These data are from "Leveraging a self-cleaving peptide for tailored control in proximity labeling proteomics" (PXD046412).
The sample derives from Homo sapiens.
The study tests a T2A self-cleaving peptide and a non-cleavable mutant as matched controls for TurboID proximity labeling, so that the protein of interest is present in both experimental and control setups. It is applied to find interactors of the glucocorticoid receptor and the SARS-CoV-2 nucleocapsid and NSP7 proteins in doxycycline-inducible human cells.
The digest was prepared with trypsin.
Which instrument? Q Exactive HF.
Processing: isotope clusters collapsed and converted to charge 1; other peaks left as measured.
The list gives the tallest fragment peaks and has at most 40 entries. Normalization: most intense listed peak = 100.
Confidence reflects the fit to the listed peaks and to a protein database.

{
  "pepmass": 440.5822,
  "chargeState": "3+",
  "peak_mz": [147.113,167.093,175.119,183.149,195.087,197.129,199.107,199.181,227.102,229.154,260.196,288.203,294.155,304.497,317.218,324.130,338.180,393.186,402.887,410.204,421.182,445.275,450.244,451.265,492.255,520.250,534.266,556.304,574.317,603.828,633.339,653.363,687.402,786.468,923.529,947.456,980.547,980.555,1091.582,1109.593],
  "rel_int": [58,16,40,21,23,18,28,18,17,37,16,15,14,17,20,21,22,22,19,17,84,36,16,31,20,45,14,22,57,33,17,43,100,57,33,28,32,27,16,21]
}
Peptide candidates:
* LPEGHVLEGAGLK (almost certain, 99%)
Molecular formula: C59H98N16O18
Precursor mass error: +0.2 ppm
Matched intensity: 68%
Cleavages seen: 11 of 12
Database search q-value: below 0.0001
Protein's organism: Homo sapiens
Ions assigned:
m/z 147.11: y1+
m/z 260.20: y2+
m/z 317.22: y3+
m/z 445.28: y5+
m/z 574.32: y6+
m/z 687.40: y7+
m/z 786.47: y8+
m/z 923.53: y9+
m/z 980.56: y10+
m/z 1109.59: y11+
m/z 603.83: y12++
m/z 402.89: y12+++
m/z 534.27: b5+
m/z 633.34: b6+
m/z 556.30: y6-H2O+
m/z 1091.58: y11-H2O+
m/z 183.15: a2+
m/z 167.09: int GH-CO
m/z 195.09: int GH
m/z 199.11: int PE-CO
m/z 227.10: int PE
m/z 294.16: int GHV
m/z 324.13: int EGH
m/z 421.18: int PEGH
m/z 520.25: int PEGHV